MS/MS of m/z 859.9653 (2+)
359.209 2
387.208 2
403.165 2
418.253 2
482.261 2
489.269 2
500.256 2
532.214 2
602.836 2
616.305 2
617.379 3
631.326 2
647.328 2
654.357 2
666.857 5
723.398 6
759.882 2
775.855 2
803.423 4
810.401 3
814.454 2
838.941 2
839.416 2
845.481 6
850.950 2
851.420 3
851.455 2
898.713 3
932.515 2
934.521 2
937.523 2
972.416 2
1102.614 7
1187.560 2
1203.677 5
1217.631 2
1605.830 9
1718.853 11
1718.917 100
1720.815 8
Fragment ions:
ion	m/z
y4	489.27
y5 +K	617.38
y7 +ID	845.48
y8 +S	932.52
y10 +GL	1102.61
y11 +T	1203.68
y12²⁺ +E	666.86
y13²⁺ +L	723.40
y14 +C[Carbamidomethyl]	1605.83
y14²⁺	803.42
b3 +IC[Carbamidomethyl]L	387.21
a3	359.21
precursor-H2O²⁺	850.95
precursor-NH3²⁺	851.46
precursor	1718.92
int. C[Carbamidomethyl]LE	403.17
Top candidate: IC[Carbamidomethyl]LETGLSIDKNLSR
Est. probability: 0.99
PTMs: carbamidomethylation on C2
Formula: C72H127N21O25S
Bonds covered: 9 of 14
Protein match: Class I SAM-dependent methyltransferase (D1632_04635, A0A3M7LCP4)
Position in protein: 502-516
Protein's organism: Chryseobacterium nematophagum
Residues whose order the peaks leave open: G6-L7, I9-D10, N12-R15

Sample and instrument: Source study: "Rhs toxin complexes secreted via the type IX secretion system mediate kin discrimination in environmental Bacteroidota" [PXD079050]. Sample origin: Chryseobacterium nematophagum. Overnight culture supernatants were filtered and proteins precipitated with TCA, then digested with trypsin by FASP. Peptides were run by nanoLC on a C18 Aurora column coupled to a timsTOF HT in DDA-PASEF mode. Sample conditions: material: culture supernatant (secreted proteins); time: overnight culture; extract: TCA precipitation. The proteins had been digested by trypsin. Acquisition instrument: timsTOF HT.